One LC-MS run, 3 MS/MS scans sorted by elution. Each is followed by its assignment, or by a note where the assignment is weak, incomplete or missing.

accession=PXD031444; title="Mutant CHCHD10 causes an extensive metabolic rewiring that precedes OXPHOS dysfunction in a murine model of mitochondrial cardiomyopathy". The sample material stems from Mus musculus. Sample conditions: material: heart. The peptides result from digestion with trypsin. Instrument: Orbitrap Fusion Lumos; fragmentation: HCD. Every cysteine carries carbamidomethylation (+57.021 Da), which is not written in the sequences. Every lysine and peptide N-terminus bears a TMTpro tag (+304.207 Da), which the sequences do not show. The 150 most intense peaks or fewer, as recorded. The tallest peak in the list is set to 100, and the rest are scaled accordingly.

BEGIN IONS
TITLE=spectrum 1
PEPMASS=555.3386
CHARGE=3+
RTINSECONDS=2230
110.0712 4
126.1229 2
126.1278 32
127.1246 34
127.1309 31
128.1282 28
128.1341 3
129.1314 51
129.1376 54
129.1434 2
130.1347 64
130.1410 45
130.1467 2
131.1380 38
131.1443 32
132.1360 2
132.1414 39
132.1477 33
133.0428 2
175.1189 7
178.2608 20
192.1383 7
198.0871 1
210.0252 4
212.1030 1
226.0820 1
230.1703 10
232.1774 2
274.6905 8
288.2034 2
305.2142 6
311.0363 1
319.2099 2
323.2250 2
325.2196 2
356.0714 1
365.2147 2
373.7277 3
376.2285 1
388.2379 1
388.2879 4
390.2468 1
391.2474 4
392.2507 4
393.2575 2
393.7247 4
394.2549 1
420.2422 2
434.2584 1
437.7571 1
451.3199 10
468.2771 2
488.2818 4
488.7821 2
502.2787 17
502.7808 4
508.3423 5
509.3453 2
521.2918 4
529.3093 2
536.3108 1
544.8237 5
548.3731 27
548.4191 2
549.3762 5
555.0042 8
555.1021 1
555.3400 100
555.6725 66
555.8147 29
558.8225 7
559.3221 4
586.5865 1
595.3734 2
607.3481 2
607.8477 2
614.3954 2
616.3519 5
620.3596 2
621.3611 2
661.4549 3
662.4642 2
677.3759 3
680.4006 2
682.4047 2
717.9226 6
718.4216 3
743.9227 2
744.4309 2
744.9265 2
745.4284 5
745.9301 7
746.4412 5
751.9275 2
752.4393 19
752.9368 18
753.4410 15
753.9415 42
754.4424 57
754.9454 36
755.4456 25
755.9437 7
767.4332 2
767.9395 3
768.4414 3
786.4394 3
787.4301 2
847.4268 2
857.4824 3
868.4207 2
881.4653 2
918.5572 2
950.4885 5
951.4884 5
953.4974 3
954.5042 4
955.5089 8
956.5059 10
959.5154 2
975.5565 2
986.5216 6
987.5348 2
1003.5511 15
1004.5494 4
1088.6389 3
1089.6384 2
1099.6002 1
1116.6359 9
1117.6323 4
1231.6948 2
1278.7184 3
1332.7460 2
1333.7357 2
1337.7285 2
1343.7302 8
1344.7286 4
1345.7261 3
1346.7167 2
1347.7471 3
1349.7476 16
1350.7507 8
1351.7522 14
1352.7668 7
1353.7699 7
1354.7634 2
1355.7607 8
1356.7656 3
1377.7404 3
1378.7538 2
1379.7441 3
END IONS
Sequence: GLRDGAELPK (70%)
Observed mass: 1662.994 Da
Peak labels: 126.1229 = tag reporter; 126.1278 = tag reporter; 127.1246 = tag reporter; 127.1309 = tag reporter; 128.1282 = tag reporter; 128.1341 = tag reporter; 129.1314 = tag reporter; 129.1376 = tag reporter; 129.1434 = tag reporter; 130.1347 = tag reporter; 130.1410 = tag reporter; 130.1467 = tag reporter; 131.1380 = tag reporter; 131.1443 = tag reporter; 132.1360 = tag reporter; 132.1414 = tag reporter; 132.1477 = tag reporter; 274.6905 = y2^2+; 305.2142 = intact tag; 365.2147 = b4-17^2+; 373.7277 = b4^2+; 393.7247 = b5-17^2+; 437.7571 = b6^2+; 451.3199 = y1; 502.2787 = b7^2+; 502.7808 = b7^2+ isotope; 548.3731 = y2; 549.3762 = y2 isotope; 555.3400 = parent^3+; 555.6725 = parent^3+ isotope; 558.8225 = b8^2+; 559.3221 = b8^2+ isotope; 607.3481 = b9^2+; 607.8477 = b9^2+ isotope; 614.3954 = b3-17; 661.4549 = y3; 662.4642 = y3 isotope; 746.4412 = b4; 786.4394 = b5-17; 857.4824 = b6-17; 918.5572 = y6; 975.5565 = a7; 986.5216 = b7-17; 1003.5511 = b7; 1004.5494 = b7 isotope; 1088.6389 = a8; 1089.6384 = a8 isotope; 1099.6002 = b8-17; 1116.6359 = b8; 1117.6323 = b8 isotope

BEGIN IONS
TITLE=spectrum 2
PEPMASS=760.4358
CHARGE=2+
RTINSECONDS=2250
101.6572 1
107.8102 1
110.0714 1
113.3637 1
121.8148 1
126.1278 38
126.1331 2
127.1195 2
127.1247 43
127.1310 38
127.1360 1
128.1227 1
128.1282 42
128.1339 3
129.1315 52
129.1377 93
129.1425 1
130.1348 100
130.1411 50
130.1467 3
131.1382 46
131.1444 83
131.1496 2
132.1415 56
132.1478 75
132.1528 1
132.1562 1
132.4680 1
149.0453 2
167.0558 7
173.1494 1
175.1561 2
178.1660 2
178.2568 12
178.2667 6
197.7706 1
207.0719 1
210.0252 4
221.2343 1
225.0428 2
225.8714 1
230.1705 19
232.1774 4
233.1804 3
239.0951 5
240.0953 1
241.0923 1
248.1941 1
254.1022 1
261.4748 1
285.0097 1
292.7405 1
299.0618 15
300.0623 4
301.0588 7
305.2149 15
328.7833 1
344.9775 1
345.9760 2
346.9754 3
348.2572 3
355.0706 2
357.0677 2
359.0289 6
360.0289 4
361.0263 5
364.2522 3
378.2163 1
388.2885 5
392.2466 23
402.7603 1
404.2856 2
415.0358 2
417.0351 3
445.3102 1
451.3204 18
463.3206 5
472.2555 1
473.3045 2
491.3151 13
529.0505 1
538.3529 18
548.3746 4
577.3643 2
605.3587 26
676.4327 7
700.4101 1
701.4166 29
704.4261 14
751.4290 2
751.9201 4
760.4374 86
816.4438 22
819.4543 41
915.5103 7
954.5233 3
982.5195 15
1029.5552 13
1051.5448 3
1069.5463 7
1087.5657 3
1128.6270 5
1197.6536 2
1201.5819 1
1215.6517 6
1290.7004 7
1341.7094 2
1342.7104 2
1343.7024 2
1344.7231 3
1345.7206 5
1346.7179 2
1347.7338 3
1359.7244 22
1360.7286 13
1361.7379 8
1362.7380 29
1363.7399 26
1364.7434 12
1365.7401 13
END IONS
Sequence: unknown
Observed mass: 1518.857 Da

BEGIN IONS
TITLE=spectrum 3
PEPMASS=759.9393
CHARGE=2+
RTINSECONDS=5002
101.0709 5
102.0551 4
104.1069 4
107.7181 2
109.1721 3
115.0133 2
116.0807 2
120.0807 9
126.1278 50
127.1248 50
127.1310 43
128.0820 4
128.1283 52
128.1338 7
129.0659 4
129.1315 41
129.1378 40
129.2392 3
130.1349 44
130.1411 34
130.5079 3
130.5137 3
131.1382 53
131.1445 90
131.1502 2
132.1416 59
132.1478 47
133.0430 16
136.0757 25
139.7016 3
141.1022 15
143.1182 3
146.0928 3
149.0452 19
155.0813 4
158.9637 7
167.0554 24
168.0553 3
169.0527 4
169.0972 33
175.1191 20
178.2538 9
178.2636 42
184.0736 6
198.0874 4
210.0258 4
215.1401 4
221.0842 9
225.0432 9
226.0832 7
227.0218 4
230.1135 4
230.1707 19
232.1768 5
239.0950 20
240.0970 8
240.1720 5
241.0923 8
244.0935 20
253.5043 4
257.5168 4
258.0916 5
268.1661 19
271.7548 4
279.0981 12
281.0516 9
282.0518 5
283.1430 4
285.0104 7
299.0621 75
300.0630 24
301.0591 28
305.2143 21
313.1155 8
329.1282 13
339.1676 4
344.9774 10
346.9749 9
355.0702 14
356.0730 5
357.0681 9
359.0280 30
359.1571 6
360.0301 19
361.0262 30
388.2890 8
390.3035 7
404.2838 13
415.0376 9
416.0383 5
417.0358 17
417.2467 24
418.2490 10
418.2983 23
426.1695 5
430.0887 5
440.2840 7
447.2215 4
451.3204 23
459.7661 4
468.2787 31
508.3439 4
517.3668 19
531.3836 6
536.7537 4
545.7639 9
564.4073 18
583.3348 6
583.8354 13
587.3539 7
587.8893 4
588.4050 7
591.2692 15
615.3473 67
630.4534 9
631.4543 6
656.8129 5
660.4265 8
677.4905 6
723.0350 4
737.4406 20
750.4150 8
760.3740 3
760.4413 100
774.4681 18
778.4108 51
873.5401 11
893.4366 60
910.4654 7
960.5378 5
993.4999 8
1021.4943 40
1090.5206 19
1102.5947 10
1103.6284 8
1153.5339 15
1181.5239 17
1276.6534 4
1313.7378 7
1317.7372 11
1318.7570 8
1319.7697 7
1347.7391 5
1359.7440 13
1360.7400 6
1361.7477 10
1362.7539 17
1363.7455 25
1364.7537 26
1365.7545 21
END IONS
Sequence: unassigned
Observed mass: 1517.864 Da